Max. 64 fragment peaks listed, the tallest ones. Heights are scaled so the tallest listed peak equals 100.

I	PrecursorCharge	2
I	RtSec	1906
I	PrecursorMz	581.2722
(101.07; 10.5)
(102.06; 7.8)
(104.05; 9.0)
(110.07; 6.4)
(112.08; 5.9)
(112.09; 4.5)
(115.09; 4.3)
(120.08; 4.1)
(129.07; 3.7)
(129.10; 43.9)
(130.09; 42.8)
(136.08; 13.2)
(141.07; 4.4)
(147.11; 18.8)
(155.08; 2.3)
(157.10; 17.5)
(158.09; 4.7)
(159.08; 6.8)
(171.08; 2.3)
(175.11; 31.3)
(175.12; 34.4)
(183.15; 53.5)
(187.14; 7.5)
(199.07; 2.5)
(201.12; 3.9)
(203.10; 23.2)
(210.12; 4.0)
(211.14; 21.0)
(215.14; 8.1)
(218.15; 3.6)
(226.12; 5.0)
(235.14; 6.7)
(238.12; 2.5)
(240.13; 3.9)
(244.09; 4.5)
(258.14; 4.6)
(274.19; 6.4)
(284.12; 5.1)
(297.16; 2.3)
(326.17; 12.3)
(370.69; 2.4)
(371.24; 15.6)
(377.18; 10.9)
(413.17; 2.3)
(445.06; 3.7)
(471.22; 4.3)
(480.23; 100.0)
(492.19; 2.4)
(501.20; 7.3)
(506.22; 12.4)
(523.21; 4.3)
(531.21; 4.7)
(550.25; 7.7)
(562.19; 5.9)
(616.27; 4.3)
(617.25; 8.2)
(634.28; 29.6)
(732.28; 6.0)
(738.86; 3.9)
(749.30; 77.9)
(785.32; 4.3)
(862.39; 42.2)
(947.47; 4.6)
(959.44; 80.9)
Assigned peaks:
* 480.23 = y8²⁺
* 959.44 = y8
* 749.30 = y6
* 183.15 = PL-CO internal
* 862.39 = y7
* 175.12 = y1
* 175.11 = a2
* 634.28 = y5
* 203.10 = b2
* 211.14 = PL internal
* 506.22 = y4
* 326.17 = PLN(deam) internal
* 377.18 = y3
* 101.07 = immonium Q
* 617.25 = y5-NH3
* 102.06 = immonium E
* 732.28 = y6-NH3
* 158.09 = y1-NH3
* 244.09 = N(deam)Q internal
* 112.09 = immonium R-NH3
* 471.22 = y8-H2O²⁺
* 616.27 = y5-H2O
ID: TTPLN(deam)QESDR, probability 99%
Theoretical neutral mass: 1160.5309 Da; Precursor error: -0.9 ppm; Matched intensity: 65%; Observed mass: 1160.530 Da; Order not shown by the fragments: S8-D9

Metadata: The sample analysed here came from Homo sapiens. The sample: material: ejaculated spermatozoa. Proteolysis was carried out with trypsin. MS2 fragmentation method: HCD.